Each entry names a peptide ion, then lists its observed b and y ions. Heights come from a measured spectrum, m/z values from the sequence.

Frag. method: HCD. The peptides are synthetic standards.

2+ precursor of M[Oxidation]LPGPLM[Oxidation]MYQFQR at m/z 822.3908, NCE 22
<peak mz="175.119" i="14"/> y1+
<peak mz="261.127" i="65"/> b2+
<peak mz="358.180" i="10"/> b3+
<peak mz="415.201" i="18"/> b4+
<peak mz="450.246" i="17"/> y3+
<peak mz="615.294" i="25"/> y9++
<peak mz="625.338" i="7"/> b6+
<peak mz="692.331" i="999"/> y11++
<peak mz="748.873" i="15"/> y12++
<peak mz="903.414" i="9"/> b8+
<peak mz="1229.581" i="15"/> y9+
<peak mz="1286.602" i="15"/> y10+
<peak mz="1383.655" i="130"/> y11+

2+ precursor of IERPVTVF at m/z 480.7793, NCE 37
<peak mz="166.086" i="999"/> y1+
<peak mz="243.134" i="54"/> b2+
<peak mz="248.648" i="8"/> b4++
<peak mz="265.155" i="90"/> y2+
<peak mz="298.182" i="58"/> b5++
<peak mz="348.706" i="30"/> b6++
<peak mz="399.235" i="414"/> b3+
<peak mz="496.288" i="29"/> b4+
<peak mz="562.324" i="6"/> y5+
<peak mz="595.356" i="273"/> b5+
<peak mz="696.404" i="902"/> b6+
<peak mz="718.425" i="65"/> y6+
<peak mz="795.472" i="188"/> b7+
<peak mz="847.467" i="73"/> y7+

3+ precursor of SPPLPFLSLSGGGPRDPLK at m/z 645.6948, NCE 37
<peak mz="147.113" i="538"/> y1+
<peak mz="185.092" i="999"/> b2+
<peak mz="260.197" i="175"/> y2+
<peak mz="282.145" i="877"/> b3+
<peak mz="357.250" i="983"/> y3+
<peak mz="395.229" i="309"/> b4+
<peak mz="472.277" i="39"/> y4+
<peak mz="592.325" i="128"/> y12++
<peak mz="648.867" i="205"/> y13++
<peak mz="722.401" i="152"/> y14++
<peak mz="725.430" i="90"/> y6+
<peak mz="752.434" i="57"/> b7+
<peak mz="770.928" i="809"/> y15++
<peak mz="782.452" i="97"/> y7+
<peak mz="839.466" i="130"/> b8+
<peak mz="839.473" i="130"/> y8+
<peak mz="875.996" i="118"/> y17++
<peak mz="896.495" i="465"/> y9+
<peak mz="983.527" i="822"/> y10+
<peak mz="1096.604" i="289"/> b11+
<peak mz="1096.611" i="289"/> y11+
<peak mz="1183.643" i="713"/> y12+
<peak mz="1296.727" i="356"/> y13+
<peak mz="1443.795" i="115"/> y14+
<peak mz="1540.848" i="212"/> y15+

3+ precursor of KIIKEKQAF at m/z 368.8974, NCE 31
<peak mz="166.086" i="999"/> y1+
<peak mz="237.123" i="89"/> y2+
<peak mz="242.186" i="150"/> b2+
<peak mz="355.270" i="86"/> b3+
<peak mz="365.182" i="45"/> y3+
<peak mz="370.755" i="55"/> b6++
<peak mz="375.711" i="41"/> y6++
<peak mz="432.253" i="31"/> y7++
<peak mz="488.795" i="25"/> y8++
<peak mz="493.277" i="113"/> y4+
<peak mz="612.408" i="39"/> b5+
<peak mz="622.320" i="83"/> y5+
<peak mz="750.414" i="208"/> y6+
<peak mz="863.499" i="32"/> y7+

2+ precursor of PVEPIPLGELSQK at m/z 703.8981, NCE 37
<peak mz="147.113" i="234"/> y1+
<peak mz="197.128" i="923"/> b2+
<peak mz="275.171" i="40"/> y2+
<peak mz="326.171" i="565"/> b3+
<peak mz="362.203" i="151"/> y3+
<peak mz="423.224" i="124"/> b4+
<peak mz="436.248" i="181"/> y8++
<peak mz="475.287" i="157"/> y4+
<peak mz="536.308" i="51"/> b5+
<peak mz="661.352" i="260"/> y6+
<peak mz="774.436" i="72"/> y7+
<peak mz="871.488" i="999"/> y8+
<peak mz="1081.625" i="285"/> y10+

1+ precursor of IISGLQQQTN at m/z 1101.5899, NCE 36
<peak mz="133.061" i="391"/> y1+
<peak mz="227.175" i="559"/> b2+
<peak mz="234.108" i="339"/> y2+
<peak mz="314.207" i="152"/> b3+
<peak mz="362.167" i="63"/> y3+
<peak mz="371.229" i="999"/> b4+
<peak mz="484.313" i="227"/> b5+
<peak mz="490.226" i="34"/> y4+
<peak mz="612.372" i="127"/> b6+
<peak mz="740.430" i="54"/> b7+

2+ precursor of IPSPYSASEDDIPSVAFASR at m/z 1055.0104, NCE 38
<peak mz="175.119" i="181"/> y1+
<peak mz="211.144" i="204"/> b2+
<peak mz="262.151" i="64"/> y2+
<peak mz="298.176" i="100"/> b3+
<peak mz="333.188" i="102"/> y3+
<peak mz="395.229" i="33"/> b4+
<peak mz="480.257" i="129"/> y4+
<peak mz="551.294" i="153"/> y5+
<peak mz="650.362" i="36"/> y6+
<peak mz="737.394" i="79"/> y7+
<peak mz="834.447" i="999"/> y8+
<peak mz="947.531" i="691"/> y9+
<peak mz="1062.558" i="322"/> y10+
<peak mz="1162.490" i="34"/> b11+
<peak mz="1177.585" i="181"/> y11+
<peak mz="1306.627" i="131"/> y12+
<peak mz="1393.659" i="317"/> y13+
<peak mz="1464.697" i="150"/> y14+
<peak mz="1551.729" i="259"/> y15+
<peak mz="1714.792" i="40"/> y16+
<peak mz="1811.845" i="35"/> y17+

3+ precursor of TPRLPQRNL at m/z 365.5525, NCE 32
<peak mz="132.102" i="52"/> y1+
<peak mz="178.108" i="13"/> b3++
<peak mz="246.145" i="16"/> y2+
<peak mz="314.182" i="33"/> y5++
<peak mz="355.209" i="55"/> b3+
<peak mz="402.246" i="96"/> y3+
<peak mz="448.775" i="133"/> y7++
<peak mz="468.293" i="59"/> b4+
<peak mz="482.278" i="35"/> b8++
<peak mz="497.301" i="999"/> y8++
<peak mz="530.305" i="100"/> y4+
<peak mz="627.357" i="229"/> y5+
<peak mz="740.441" i="96"/> y6+

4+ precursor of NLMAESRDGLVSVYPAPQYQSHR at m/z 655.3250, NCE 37
<peak mz="175.119" i="173"/> y1+
<peak mz="228.134" i="357"/> b2+
<peak mz="312.178" i="25"/> y2+
<peak mz="359.175" i="164"/> b3+
<peak mz="399.210" i="88"/> y3+
<peak mz="401.697" i="22"/> b7++
<peak mz="409.699" i="26"/> y6++
<peak mz="449.226" i="29"/> y11+++
<peak mz="458.225" i="799"/> y7++
<peak mz="493.744" i="108"/> y8++
<peak mz="527.268" i="105"/> y4+
<peak mz="542.270" i="148"/> y9++
<peak mz="623.802" i="105"/> y10++
<peak mz="690.332" i="318"/> y5+
<peak mz="730.363" i="31"/> y19+++
<peak mz="802.388" i="30"/> b7+
<peak mz="818.390" i="178"/> y6+
<peak mz="915.443" i="999"/> y7+
<peak mz="974.436" i="65"/> b9+
<peak mz="986.480" i="220"/> y8+
<peak mz="1046.512" i="104"/> b19++
<peak mz="1083.533" i="908"/> y9+
<peak mz="1087.520" i="72"/> b10+
<peak mz="1186.589" i="31"/> b11+
<peak mz="1246.596" i="89"/> y10+
<peak mz="1345.665" i="35"/> y11+

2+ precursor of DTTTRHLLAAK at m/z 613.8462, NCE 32
<peak mz="147.113" i="536"/> y1+
<peak mz="217.082" i="68"/> b2+
<peak mz="218.150" i="573"/> y2+
<peak mz="289.187" i="606"/> y3+
<peak mz="356.672" i="257"/> b6++
<peak mz="402.271" i="263"/> y4+
<peak mz="413.214" i="827"/> b7++
<peak mz="455.285" i="27"/> y8++
<peak mz="469.756" i="826"/> b8++
<peak mz="505.275" i="999"/> b9++
<peak mz="515.355" i="71"/> y5+
<peak mz="540.793" i="318"/> b10++
<peak mz="556.333" i="448"/> y10++
<peak mz="575.278" i="180"/> b5+
<peak mz="652.414" i="77"/> y6+
<peak mz="712.337" i="440"/> b6+
<peak mz="808.515" i="22"/> y7+
<peak mz="825.421" i="370"/> b7+
<peak mz="909.563" i="42"/> y8+
<peak mz="938.505" i="489"/> b8+
<peak mz="1009.543" i="490"/> b9+
<peak mz="1080.580" i="383"/> b10+

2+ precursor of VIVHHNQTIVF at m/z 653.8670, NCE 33
<peak mz="166.086" i="170"/> y1+
<peak mz="213.160" i="213"/> b2+
<peak mz="265.155" i="267"/> y2+
<peak mz="312.228" i="19"/> b3+
<peak mz="350.698" i="10"/> b6++
<peak mz="414.727" i="463"/> b7++
<peak mz="449.287" i="58"/> b4+
<peak mz="465.251" i="999"/> b8++
<peak mz="521.793" i="153"/> b9++
<peak mz="571.327" i="25"/> b10++
<peak mz="586.346" i="82"/> b5+
<peak mz="700.389" i="66"/> b6+
<peak mz="828.448" i="91"/> b7+
<peak mz="858.447" i="14"/> y7+
<peak mz="929.495" i="202"/> b8+
<peak mz="995.506" i="12"/> y8+
<peak mz="1042.579" i="118"/> b9+
<peak mz="1094.574" i="8"/> y9+
<peak mz="1141.648" i="28"/> b10+

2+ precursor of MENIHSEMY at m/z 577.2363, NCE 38
<peak mz="182.081" i="999"/> y1+
<peak mz="261.090" i="468"/> b2+
<peak mz="313.122" i="168"/> y2+
<peak mz="356.658" i="52"/> b6++
<peak mz="375.133" i="544"/> b3+
<peak mz="421.179" i="40"/> b7++
<peak mz="488.217" i="126"/> b4+
<peak mz="529.196" i="23"/> y4+
<peak mz="625.276" i="263"/> b5+
<peak mz="666.255" i="213"/> y5+
<peak mz="712.308" i="260"/> b6+
<peak mz="779.339" i="30"/> y6+
<peak mz="841.351" i="240"/> b7+
<peak mz="893.382" i="34"/> y7+
<peak mz="972.391" i="26"/> b8+
<peak mz="1022.425" i="32"/> y8+